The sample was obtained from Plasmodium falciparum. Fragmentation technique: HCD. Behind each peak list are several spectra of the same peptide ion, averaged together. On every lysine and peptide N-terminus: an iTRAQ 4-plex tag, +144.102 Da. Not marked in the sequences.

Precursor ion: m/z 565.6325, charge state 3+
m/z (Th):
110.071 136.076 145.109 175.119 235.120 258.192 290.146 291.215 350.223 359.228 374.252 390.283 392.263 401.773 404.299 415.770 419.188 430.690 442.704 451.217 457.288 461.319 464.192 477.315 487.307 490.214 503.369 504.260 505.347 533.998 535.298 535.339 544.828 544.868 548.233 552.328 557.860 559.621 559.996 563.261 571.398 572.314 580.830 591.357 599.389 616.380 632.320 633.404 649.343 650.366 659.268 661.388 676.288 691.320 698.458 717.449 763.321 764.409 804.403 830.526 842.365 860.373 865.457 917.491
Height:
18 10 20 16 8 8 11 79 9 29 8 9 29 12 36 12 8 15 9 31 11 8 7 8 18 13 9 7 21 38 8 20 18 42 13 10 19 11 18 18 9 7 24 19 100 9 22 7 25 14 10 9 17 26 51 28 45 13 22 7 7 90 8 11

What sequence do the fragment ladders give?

The precursor is at m/z 565.6325, its charge is 3+, and its neutral mass is 1693.876 Da.

Beginning at water plus a proton (19.018), read the y ions from the C-terminus:
y1 175.119: +156.101 = R
y2 290.146: +115.027 = D
y3 419.188: +129.042 = E
y4 548.233: +129.045 = E
y5 676.288: +128.055 = Q
y6 763.321: +87.033 = S
y7 860.373: +97.052 = P
Mass difference, last y ion to MH+: 834.51 = a gap that this step does not resolve

b series read N-terminus first; origin at a proton (1.007):
b1 258.192: +257.185 = L/I with the terminal +144.10
b ion 599.389: +341.197 = a gap that this step does not resolve
b ion 698.458: +99.069 = V

Across the two ladders, b 698.458 to the complement of y 860.373: 137.06 = H

Together the steps give L<gap 341.197>VHPSQEEDR, with each open stretch written as its mass. L = Leu or Ile.

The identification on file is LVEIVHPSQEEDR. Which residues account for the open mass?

- VEI: calculated 341.195, observed 341.197
Its calculated mass is 1693.876 Da, and the precursor gives 1693.876.

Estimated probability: 0.99
Marked peaks: imm(H) at 110.071, intact tag at 145.109, y_1 at 175.119, b_1 at 258.192, y_2 at 290.146, int. IVH at 350.223, y_3 at 419.188, y_7^2+ at 430.690, y_8-H2O^2+ at 490.214, y_4 at 548.233, a_4 at 571.398, b_4 at 599.389, y_5-NH3 at 659.268, y_5 at 676.288, b_5 at 698.458, y_6 at 763.321, y_7-H2O at 842.365, y_7 at 860.373